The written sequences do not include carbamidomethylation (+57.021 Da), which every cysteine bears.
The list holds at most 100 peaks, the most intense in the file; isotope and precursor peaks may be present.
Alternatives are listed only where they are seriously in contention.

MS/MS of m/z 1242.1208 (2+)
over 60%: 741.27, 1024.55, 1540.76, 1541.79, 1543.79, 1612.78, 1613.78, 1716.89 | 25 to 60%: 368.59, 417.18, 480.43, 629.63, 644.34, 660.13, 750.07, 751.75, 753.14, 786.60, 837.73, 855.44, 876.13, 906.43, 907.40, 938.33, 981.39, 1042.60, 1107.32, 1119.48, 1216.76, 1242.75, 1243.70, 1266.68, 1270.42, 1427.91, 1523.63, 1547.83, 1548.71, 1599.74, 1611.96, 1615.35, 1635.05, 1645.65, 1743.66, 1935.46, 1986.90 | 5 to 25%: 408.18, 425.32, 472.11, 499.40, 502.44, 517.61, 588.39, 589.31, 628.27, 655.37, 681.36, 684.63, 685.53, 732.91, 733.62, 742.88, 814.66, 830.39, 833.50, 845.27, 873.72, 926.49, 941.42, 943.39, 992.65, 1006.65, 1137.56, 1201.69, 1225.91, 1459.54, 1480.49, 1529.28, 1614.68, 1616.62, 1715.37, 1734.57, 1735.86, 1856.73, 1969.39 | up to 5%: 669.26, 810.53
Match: AIDQAELMADCQISSVYLALSGK (0.90)
Mods: only the fixed ones
Chemical formula: C106H175N27O37S2
Mass error: +7.5 ppm
Share of listed intensity explained: 17%
Bond coverage: 8 of 22
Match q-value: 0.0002
From protein: Cell division protein FtsA (ftsA, P0ABH2)
Protein positions: 64-86
Protein's organism: Escherichia coli
Annotation: 741.27 b7, 1024.55 y10, 1540.76 y14, 1611.96 y15, 855.44 b8-NH3, 943.39 b9, 1616.62 b15-NH3, 833.50 y8-NH3, 588.39 y6, 1006.65 y10-H2O, 499.40 b5, 628.27 b6, 926.49 b9-NH3, 1459.54 b13, 589.31 y6 iso1, 1137.56 y11

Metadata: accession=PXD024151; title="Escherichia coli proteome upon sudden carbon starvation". The sample was obtained from Escherichia coli. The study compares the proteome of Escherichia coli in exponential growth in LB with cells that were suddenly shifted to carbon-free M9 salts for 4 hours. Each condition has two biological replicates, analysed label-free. The sample: material: cells. The proteins were cleaved with trypsin. Tandem mass spectra were obtained on LTQ Orbitrap Elite by means of CID fragmentation. Expect fragment mass errors of up to 0.5 m/z.